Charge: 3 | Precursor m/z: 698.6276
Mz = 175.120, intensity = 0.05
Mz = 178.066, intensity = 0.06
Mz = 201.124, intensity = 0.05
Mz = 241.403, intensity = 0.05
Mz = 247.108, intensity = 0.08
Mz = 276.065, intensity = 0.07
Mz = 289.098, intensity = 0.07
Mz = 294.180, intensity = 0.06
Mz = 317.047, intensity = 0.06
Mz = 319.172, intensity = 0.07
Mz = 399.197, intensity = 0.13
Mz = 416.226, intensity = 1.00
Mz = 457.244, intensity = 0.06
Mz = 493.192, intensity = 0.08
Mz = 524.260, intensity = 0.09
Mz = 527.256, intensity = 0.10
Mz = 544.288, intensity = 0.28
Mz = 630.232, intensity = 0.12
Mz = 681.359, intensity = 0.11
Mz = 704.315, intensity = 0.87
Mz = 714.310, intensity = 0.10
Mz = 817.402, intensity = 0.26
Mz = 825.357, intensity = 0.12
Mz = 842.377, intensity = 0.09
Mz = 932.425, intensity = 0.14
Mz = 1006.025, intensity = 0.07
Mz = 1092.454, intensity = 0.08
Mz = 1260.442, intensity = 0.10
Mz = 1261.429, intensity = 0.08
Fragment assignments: 175.12 is y1, 276.07 is int(C(+57.02)D), 289.10 is int(QC(+57.02)), 319.17 is y3, 399.20 is y4-17, 416.23 is y4, 493.19 is b8-17^2+, 524.26 is b4-18, 527.26 is y5-17, 544.29 is y5, 630.23 is b10-18^2+, 704.32 is y6, 714.31 is b6, 817.40 is y7, 825.36 is b7-17, 842.38 is b7, 932.43 is y8, 1092.45 is y9, 1260.44 is b10-17
Possible peptides:
1. QYLHDGQC(+57.02)C(+57.02)DLC(+57.02)QPGSR (99%)
Chemical formula: C83H128N28O30S3
Theoretical neutral mass: 2092.8513 Da
Precursor error: +4.6 ppm
Backbone bonds with an ion: 10 of 16
From protein: Tumor necrosis factor receptor superfamily member 5 (Cd40, P27512)
Residues: 30-46
Taxon: Mus musculus
Precursor neutral mass: 2092.861 Da

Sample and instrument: Species sampled: Mus musculus. Recorded for this sample: strain: RENCA; tumor type: renal cancer; extract: membrane-enriched fraction. The proteins had been digested by trypsin. The instrument was Q Exactive, and the fragmentation method was HCD.